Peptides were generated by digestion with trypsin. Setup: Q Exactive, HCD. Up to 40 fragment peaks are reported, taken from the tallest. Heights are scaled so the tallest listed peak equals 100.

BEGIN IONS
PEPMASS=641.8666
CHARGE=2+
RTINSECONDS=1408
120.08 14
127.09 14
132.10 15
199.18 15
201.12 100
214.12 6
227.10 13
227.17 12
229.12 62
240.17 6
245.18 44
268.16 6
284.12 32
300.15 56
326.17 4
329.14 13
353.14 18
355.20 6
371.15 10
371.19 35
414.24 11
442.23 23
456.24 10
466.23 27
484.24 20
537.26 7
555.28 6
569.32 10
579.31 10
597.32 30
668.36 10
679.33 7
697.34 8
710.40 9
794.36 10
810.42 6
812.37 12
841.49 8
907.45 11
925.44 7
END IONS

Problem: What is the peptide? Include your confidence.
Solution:
1) DIAAAPEGSIILL (prob. 99%)

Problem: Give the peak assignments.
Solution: 132.10 (y1), 201.12 (a2), 214.12 (internal-AAA), 227.10 (internal-PE), 227.17 (y2-18), 229.12 (b2), 245.18 (y2), 284.12 (internal-PEG), 300.15 (b3), 371.15 (internal-PEGS), 371.19 (b4), 442.23 (b5), 484.24 (internal-PEGSI), 597.32 (internal-PEGSII), 794.36 (b9-18), 812.37 (b9), 841.49 (y8), 907.45 (b10-18)

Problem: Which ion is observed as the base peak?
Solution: The peak at m/z 201.12 is a2: the first 2 residues (DI), charge 1+, minus CO.